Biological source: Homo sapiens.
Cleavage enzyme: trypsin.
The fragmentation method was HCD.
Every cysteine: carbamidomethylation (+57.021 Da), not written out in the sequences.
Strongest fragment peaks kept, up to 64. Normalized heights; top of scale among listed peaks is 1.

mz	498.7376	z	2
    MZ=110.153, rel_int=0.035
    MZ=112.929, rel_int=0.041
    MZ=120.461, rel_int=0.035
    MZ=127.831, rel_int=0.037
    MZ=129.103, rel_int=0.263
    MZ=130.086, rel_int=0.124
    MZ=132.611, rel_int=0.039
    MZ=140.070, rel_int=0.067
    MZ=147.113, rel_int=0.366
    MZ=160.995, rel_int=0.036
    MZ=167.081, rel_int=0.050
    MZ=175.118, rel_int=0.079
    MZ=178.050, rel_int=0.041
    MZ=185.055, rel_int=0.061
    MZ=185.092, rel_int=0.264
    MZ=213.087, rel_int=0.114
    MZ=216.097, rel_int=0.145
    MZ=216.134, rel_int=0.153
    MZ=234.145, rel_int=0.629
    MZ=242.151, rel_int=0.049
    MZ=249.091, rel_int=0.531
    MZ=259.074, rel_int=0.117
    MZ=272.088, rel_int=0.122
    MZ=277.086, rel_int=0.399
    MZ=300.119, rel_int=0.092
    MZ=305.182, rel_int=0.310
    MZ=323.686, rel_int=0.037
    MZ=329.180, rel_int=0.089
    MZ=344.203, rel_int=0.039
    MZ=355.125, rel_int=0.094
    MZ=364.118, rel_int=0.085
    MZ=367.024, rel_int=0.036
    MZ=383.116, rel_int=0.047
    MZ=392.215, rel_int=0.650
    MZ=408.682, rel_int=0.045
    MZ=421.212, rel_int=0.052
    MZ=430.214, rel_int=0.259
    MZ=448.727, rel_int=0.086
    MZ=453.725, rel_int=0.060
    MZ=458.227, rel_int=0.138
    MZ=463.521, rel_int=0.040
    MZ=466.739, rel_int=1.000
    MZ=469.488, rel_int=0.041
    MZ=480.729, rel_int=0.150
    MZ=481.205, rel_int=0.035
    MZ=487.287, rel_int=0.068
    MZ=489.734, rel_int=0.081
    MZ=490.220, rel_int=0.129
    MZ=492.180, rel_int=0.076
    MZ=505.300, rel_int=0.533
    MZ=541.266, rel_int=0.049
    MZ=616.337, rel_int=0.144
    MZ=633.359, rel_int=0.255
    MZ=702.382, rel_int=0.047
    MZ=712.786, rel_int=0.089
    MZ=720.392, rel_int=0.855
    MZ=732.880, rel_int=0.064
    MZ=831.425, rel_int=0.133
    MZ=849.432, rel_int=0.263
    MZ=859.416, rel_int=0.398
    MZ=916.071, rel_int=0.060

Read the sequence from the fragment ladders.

Since the precursor at m/z 498.7376 has charge 2+, its neutral mass is 995.461 Da.

Take water plus a proton (19.018) as the start and read the y series from the C-terminus:
y1 147.113: +128.095 = K
y2 234.145: +87.032 = S
y3 305.182: +71.037 = A
y4 392.215: +87.033 = S
y5 505.300: +113.085 = L/I
y6 633.359: +128.059 = Q
y7 720.392: +87.033 = S
y8 849.432: +129.040 = E
Mass difference, last y ion to MH+: 147.04 = M(+15.99)

Here is the b series, read from the N-terminus and starting from a proton (1.007):
b2 277.086: +276.079 = a mass that would fit E + M(+15.99)
b3 364.118: +87.032 = S
b4 492.180: +128.062 = Q

The matched peptide reads M[Oxidation]ESQLSASK and has a calculated mass of 995.459 Da. These steps cannot tell L from I.

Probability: 99%
Fragment annotation:
  129.103 y(1)-H2O
  130.086 y(1)-NH3
  147.113 y(1)
  213.087 b(2)-CH4SO
  216.097 internal SQ
  216.134 y(2)-H2O
  234.145 y(2)
  242.151 internal QL
  249.091 a(2)
  259.074 b(2)-H2O
  277.086 b(2)
  300.119 b(3)-CH4SO
  305.182 y(3)
  329.180 internal SQL
  364.118 b(3)
  392.215 y(4)
  458.227 internal ESQL
  466.739 precursor-CH4SO²⁺
  487.287 y(5)-H2O
  489.734 precursor-H2O²⁺
  490.220 precursor-NH3²⁺
  492.180 b(4)
  505.300 y(5)
  541.266 b(5)-CH4SO
  616.337 y(6)-NH3
  633.359 y(6)
  702.382 y(7)-H2O
  720.392 y(7)
  831.425 y(8)-H2O
  849.432 y(8)